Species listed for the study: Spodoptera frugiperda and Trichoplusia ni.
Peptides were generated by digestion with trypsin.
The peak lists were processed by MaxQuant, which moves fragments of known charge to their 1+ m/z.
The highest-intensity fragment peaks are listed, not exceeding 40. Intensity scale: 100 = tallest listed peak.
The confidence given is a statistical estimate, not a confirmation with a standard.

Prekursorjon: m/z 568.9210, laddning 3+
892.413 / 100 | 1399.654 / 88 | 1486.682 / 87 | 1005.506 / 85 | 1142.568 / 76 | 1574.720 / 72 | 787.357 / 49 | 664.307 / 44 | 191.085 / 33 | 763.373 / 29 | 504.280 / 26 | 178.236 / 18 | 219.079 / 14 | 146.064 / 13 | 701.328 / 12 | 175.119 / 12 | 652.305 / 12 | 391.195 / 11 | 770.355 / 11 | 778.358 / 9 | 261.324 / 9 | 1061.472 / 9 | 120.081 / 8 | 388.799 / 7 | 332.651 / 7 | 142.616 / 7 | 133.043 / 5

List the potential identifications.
{"MSSPC(cam)HIEVC(cam)LSER": "very strong"}

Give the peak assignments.
133.043 -> imm. C(cam), 175.119 -> y1, 191.085 -> a2, 219.079 -> b2, 332.651 -> y5²⁺, 391.195 -> y3, 504.280 -> y4, 664.307 -> y5, 763.373 -> y6, 778.358 -> y13-H2O²⁺, 787.357 -> y13²⁺, 892.413 -> y7, 1005.506 -> y8, 1142.568 -> y9, 1399.654 -> y11, 1486.682 -> y12

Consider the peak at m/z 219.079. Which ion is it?
That's b2 at m/z 219.079, in other words the first 2 residues (MS), charge 1+.

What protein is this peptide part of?
Large ribosomal subunit protein uL22 (LOC118274213, A0A2H1WTK7, Spodoptera frugiperda), residues 140 to 153 (not unique: other genes encoding it, 1).

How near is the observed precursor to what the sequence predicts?
theoretical_mz=568.9216; error=-1.0 ppm.